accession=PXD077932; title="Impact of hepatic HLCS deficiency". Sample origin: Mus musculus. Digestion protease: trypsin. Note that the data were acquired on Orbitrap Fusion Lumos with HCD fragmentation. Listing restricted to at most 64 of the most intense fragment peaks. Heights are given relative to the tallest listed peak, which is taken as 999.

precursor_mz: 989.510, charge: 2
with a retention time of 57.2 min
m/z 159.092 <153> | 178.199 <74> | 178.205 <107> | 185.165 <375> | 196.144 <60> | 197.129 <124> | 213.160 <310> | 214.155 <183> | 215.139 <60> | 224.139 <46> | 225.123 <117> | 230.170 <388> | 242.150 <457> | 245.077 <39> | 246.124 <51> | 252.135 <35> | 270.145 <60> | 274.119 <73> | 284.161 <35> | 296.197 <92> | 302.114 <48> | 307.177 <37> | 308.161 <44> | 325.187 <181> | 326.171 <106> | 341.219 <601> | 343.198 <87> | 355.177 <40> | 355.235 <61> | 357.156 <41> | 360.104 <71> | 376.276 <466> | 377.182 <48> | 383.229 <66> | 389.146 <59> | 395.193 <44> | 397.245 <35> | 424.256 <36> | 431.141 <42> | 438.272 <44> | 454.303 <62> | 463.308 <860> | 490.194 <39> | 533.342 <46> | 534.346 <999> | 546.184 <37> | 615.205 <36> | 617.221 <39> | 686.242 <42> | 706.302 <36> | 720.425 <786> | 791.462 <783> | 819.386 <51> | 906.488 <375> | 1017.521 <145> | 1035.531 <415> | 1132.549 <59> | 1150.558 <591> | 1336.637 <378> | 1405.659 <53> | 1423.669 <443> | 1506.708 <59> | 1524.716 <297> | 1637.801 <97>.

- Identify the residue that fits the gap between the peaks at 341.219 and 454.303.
  The observed gap, 113.084, agrees with the residue mass of leucine or isoleucine (L/I), 113.084.

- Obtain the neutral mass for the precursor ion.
  1977.005 Da, which is the difference m/z − 1.00728 multiplied by 2.

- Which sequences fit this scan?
  VLQLTSWDEDAWASK[TMT6plex]
P(correct): 0.99
Lower-ranked matches: -

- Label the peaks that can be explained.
  y1 +K[TMT6plex] = 376.276; y2 +S = 463.308; y3 +A = 534.346; y4 +W = 720.425; y5 +A = 791.462; y6 +D = 906.488; y7 +E = 1035.531; y8 +D = 1150.558; y9 +W = 1336.637; y10 +S = 1423.669; y11 +T = 1524.716; y12 +L = 1637.801; b2 +VL = 213.160; b3 +Q = 341.219; b4 +L = 454.303; y7-H2O = 1017.521; y8-H2O = 1132.549; y10-H2O = 1405.659; y11-H2O = 1506.708; a2 = 185.165; int(LT-H2O) = 197.129; int(LQ-CO) = 214.155; int(LT) = 215.139; int(LQ) = 242.150; int(DE) = 245.077; int(SW-CO) = 246.124; int(SW) = 274.119; int(WD) = 302.114; int(QLT-H2O) = 325.187; int(QLT) = 343.198; int(LQL) = 355.235; int(DED) = 360.104; int(SWD) = 389.146; int(DEDA) = 431.141; int(TSWD) = 490.194; int(WDED) = 546.184; imm W = 159.092; tag ion = 230.170